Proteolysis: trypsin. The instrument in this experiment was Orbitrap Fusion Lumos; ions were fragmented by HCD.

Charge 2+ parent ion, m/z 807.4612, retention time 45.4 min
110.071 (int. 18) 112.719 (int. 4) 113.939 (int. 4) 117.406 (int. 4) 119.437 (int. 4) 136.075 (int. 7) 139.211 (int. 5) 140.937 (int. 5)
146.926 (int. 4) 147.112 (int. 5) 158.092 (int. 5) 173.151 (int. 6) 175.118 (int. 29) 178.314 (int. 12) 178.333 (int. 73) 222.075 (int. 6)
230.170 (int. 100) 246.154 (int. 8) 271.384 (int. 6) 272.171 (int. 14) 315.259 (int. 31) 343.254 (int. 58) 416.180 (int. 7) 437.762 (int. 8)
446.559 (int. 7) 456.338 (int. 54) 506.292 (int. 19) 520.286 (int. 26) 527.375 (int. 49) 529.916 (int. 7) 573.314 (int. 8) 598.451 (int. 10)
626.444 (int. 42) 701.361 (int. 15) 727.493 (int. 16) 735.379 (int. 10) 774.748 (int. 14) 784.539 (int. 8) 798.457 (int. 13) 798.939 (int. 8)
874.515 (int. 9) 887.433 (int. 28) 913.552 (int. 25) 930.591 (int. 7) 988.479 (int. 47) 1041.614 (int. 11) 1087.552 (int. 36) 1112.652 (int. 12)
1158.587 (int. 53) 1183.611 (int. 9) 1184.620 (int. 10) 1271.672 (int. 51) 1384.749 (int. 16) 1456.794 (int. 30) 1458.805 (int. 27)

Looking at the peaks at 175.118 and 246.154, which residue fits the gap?
With a residue mass of 71.037, alanine (A) matches the gap of 71.036.

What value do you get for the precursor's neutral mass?
In daltons, 1612.908, from (m/z − 1.00728) × 2.

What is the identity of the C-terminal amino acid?
R = arginine.

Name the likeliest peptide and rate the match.
(tmt)-LLAVTGEQAQQAR
Match confidence: firm, 99%

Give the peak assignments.
175.118,y1
246.154,y2
573.314,y5
887.433,y8
988.479,y9
1087.552,y10
1158.587,y11
1271.672,y12
343.254,b1
456.338,b2
527.375,b3
626.444,b4
727.493,b5
913.552,b7
1041.614,b8
1112.652,b9
158.092,y1-NH3
315.259,a1
598.451,a4
798.457,parent-H2O 2+
416.180,int TGEQ
230.170,cleaved tag

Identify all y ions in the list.
y1, y2, y5, y8, y9, y10, y11 and y12.